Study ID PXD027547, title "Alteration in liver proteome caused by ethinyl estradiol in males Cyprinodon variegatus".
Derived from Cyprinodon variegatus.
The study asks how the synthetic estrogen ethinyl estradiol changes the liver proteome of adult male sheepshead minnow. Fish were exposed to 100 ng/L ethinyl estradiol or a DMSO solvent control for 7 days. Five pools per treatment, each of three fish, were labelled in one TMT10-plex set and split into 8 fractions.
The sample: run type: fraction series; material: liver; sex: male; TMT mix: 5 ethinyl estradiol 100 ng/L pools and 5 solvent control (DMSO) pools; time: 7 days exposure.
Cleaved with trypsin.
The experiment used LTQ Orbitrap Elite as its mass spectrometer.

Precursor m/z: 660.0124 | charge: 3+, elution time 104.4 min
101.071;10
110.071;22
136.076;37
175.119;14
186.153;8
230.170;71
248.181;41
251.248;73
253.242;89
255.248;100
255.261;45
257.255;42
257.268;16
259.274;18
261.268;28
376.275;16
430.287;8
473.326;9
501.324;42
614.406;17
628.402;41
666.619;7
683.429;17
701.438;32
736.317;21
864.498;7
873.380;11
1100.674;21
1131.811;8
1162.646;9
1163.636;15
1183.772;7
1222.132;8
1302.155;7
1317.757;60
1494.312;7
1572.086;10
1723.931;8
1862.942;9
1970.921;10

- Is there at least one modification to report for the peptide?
  Yes, record a TMT 6/10/11-plex tag on the N-terminus, carbamidomethylation on C10 and carbamidomethylation on C11.

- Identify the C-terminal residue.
  R = arginine.

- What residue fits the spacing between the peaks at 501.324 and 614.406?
  The distance between the peaks is 113.082, which fits the residue mass of leucine or isoleucine (L/I), 113.084.

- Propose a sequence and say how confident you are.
    (tmt)-SLAISYIQHC(cam)C(cam)LQR (0.99)

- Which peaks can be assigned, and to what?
  101.07 -> imm Q | 110.07 -> imm H | 136.08 -> imm Y | 175.12 -> y1 | 230.17 -> whole tag | 430.29 -> b2 | 473.33 -> a3 | 501.32 -> b3 | 614.41 -> b4 | 683.43 -> b5-H2O | 701.44 -> b5 | 736.32 -> y5 | 864.50 -> b6 | 873.38 -> y6

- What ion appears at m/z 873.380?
  The signal at m/z 873.380 corresponds to y6, namely the last 6 residues (HCCLQR), charge 1+.

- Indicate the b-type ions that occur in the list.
  b2, b3, b4, b5 and b6.